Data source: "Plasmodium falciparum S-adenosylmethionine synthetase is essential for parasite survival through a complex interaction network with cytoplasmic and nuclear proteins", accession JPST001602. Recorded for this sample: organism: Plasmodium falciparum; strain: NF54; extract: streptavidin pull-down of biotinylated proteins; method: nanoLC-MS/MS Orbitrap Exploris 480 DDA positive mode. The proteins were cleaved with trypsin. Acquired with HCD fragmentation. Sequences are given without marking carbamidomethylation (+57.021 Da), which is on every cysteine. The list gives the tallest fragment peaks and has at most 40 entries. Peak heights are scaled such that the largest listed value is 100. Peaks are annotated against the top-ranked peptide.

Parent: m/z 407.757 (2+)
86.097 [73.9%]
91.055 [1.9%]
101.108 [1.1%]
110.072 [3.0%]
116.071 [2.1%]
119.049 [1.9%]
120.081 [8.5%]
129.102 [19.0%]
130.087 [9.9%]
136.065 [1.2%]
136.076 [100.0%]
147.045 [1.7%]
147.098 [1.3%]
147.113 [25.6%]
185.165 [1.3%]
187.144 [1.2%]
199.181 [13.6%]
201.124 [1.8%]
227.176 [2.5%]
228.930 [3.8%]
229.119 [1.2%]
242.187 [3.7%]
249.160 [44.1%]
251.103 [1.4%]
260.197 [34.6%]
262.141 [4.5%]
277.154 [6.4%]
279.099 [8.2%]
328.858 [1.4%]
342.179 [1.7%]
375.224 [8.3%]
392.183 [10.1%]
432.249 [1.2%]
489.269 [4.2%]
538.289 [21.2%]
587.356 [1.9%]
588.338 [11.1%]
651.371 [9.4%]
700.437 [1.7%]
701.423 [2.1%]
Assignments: 86.097: L/I immonium | 147.113: y1 | 129.102: y1-18 | 199.181: a2 | 588.338: y6 | 130.087: y1-17 | 375.224: y3 | 262.141: y2 | 489.269: y5 | 227.176: b2 | 701.423: y7 | 432.249: y4 | 101.108: K immonium
Interpretation: LIVGGIDK
Chance of being right: 0.99
Molecular formula: C37H67N9O11
Calculated monoisotopic mass: 813.4960 Da
Bond coverage: 7 of 7
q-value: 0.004
Precursor neutral mass: 813.499 Da
Termini: one end was not made by the enzyme
Stretches of unproven order: none